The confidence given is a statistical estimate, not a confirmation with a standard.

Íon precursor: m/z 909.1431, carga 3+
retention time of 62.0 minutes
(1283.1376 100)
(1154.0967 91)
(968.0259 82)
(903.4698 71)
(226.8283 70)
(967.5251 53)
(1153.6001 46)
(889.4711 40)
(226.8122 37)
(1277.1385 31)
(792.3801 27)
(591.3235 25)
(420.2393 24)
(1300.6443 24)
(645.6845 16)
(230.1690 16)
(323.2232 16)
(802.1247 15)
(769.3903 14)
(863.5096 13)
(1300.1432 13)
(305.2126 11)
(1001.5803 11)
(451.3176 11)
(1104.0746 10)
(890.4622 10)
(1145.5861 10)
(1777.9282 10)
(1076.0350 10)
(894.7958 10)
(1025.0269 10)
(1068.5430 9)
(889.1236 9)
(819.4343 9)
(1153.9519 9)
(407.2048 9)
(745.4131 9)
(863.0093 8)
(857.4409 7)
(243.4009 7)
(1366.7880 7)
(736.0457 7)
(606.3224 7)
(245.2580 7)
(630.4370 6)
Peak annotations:
| m/z | ion |
|---|---|
| 1154.0967 | y17++ M+1 |
| 968.0259 | y14++ M+1 |
| 903.4698 | precursor-NH3+++ |
| 967.5251 | y14++ |
| 1153.6001 | y17++ |
| 889.4711 | y13++ |
| 792.3801 | b4 |
| 591.3235 | y5 |
| 420.2393 | b1 |
| 305.2126 | intact tag |
| 1777.9282 | y13 |
| 1025.0269 | y15++ |
| 819.4343 | y7 |
| 407.2048 | y3 |
| 606.3224 | b2 |
Top candidate: (+304.21)-DWADRPGEENK(+304.21)VEAITMR (strong, 90%)
Mods: a TMTpro tag on the N-terminus and a TMTpro tag on K11
Formula: C105[13C]14H191N29[15N]4O37S
Calculated monoisotopic mass: 2724.4150 Da
Mass error: -2.8 ppm
Explained intensity: 50%
Bonds covered: 8 of 17
Measured neutral mass: 2724.407 Da
Residues the ladder does not order: P6-K11, V12-E13, A14-I15, T16-R18

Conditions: Digestion of the proteins employed trypsin. Tandem mass spectra were obtained on Orbitrap Fusion Lumos.